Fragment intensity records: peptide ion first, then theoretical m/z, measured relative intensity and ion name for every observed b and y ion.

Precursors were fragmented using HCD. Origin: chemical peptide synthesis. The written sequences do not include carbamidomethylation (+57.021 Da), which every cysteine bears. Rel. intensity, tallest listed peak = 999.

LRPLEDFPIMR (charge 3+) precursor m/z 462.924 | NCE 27
175.119 48 (y1)
258.652 498 (y4 2+)
270.192 70 (b2)
305.190 39 (b5 2+)
306.159 104 (y2)
332.186 39 (y5 2+)
362.703 68 (b6 2+)
367.245 5 (b3)
419.243 203 (y3)
436.237 48 (b7 2+)
480.329 67 (b4)
484.764 10 (b8 2+)
516.296 999 (y4)
559.289 7 (y9 2+)
609.372 79 (b5)
637.340 7 (y10 2+)
663.365 65 (y5)
724.399 797 (b6)
778.392 53 (y6)
871.467 191 (b7)
907.434 6 (y7)
1020.518 3 (y8)

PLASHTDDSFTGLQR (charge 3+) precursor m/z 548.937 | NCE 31
175.119 138 (y1)
208.634 19 (y3 2+)
211.144 220 (b2)
253.640 95 (b5 2+)
282.181 39 (b3)
287.669 129 (y5 2+)
303.178 98 (y2)
304.164 80 (b6 2+)
361.203 42 (y6 2+)
361.677 149 (b7 2+)
369.213 17 (b4)
416.262 115 (y3)
419.190 286 (b8 2+)
462.707 279 (b9 2+)
473.283 867 (y4)
506.272 91 (b5)
536.241 33 (b10 2+)
570.270 21 (y10 2+)
574.331 999 (y5)
586.765 44 (b11 2+)
638.799 221 (y11 2+)
682.315 127 (y12 2+)
717.834 468 (y13 2+)
721.399 252 (y6)
774.376 450 (y14 2+)
808.431 212 (y7)
837.374 73 (b8)
923.458 159 (y8)
924.406 246 (b9)
1038.485 170 (y9)
1071.474 76 (b10)
1139.533 150 (y10)

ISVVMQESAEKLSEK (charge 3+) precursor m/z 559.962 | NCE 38
147.113 446 (y1)
201.123 778 (b2)
276.155 193 (y2)
300.192 125 (b3)
363.187 489 (y3)
399.260 39 (b4)
402.727 33 (y7 2+)
446.243 82 (y8 2+)
476.271 457 (y4)
510.764 52 (y9 2+)
530.301 28 (b5)
574.793 193 (y10 2+)
604.366 479 (y5)
640.314 732 (y11 2+)
658.350 226 (b12 2+)
689.848 286 (y12 2+)
733.409 307 (y6)
739.382 74 (y13 2+)
782.898 76 (y14 2+)
787.402 26 (b7)
804.446 329 (y7)
891.478 934 (y8)
1020.521 999 (y9)
1148.579 434 (y10)
1202.609 23 (b11)
1279.620 428 (y11)
1378.688 83 (y12)

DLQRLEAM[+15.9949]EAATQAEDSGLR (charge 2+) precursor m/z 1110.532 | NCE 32
175.119 259 (y1)
345.224 71 (y3)
357.177 72 (b3)
432.257 999 (y4)
513.278 120 (b4)
547.283 179 (y5)
747.363 90 (y7)
755.405 182 (b6)
875.422 72 (y8)
976.469 136 (y9)
1047.506 86 (y10)
1053.018 195 (y19 2+)
1102.520 165 (b9)
1118.544 185 (y11)
1247.586 133 (y12)
1394.622 61 (y13)
1707.785 50 (y16)
1788.807 90 (b16)

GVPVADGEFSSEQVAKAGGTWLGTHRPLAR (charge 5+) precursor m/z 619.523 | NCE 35
157.097 338 (b2)
175.119 630 (y1)
246.156 253 (y2)
254.150 277 (b3)
375.230 86 (y6 2+)
454.265 594 (y8 2+)
456.293 190 (y4)
498.276 60 (y14 3+)
510.807 343 (y9 2+)
540.974 200 (y15 3+)
564.653 204 (y16 3+)
596.304 64 (b7)
597.676 88 (y17 3+)
603.846 149 (y10 2+)
640.362 137 (y18 3+)
654.370 72 (y11 2+)
682.881 152 (y12 2+)
683.376 239 (y19 3+)
711.392 780 (y13 2+)
712.387 468 (y20 3+)
741.398 334 (y21 3+)
746.910 999 (y14 2+)
790.421 131 (y22 3+)
810.958 390 (y15 2+)
846.476 666 (y16 2+)
852.442 167 (y24 3+)
896.010 261 (y17 2+)
1111.593 82 (y21 2+)

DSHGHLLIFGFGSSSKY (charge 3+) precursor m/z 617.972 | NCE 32
182.081 65 (y1)
203.066 7 (b2)
267.606 33 (b5 2+)
310.176 82 (y2)
324.148 417 (b6 2+)
340.125 30 (b3)
380.690 999 (b7 2+)
388.185 49 (y7 2+)
397.147 39 (b4)
397.208 98 (y3)
437.233 383 (b8 2+)
484.240 105 (y4)
490.230 43 (y9 2+)
510.767 70 (b9 2+)
534.206 396 (b5)
539.277 156 (b10 2+)
571.272 117 (y5)
612.812 19 (b11 2+)
628.294 473 (y6)
641.322 32 (b12 2+)
647.290 693 (b6)
760.374 886 (b7)
775.362 217 (y7)
825.425 8 (y15 2+)
832.384 605 (y8)
873.458 348 (b8)
979.452 463 (y9)
1020.526 41 (b9)
1077.548 87 (b10)
1092.536 107 (y10)
1205.620 13 (y11)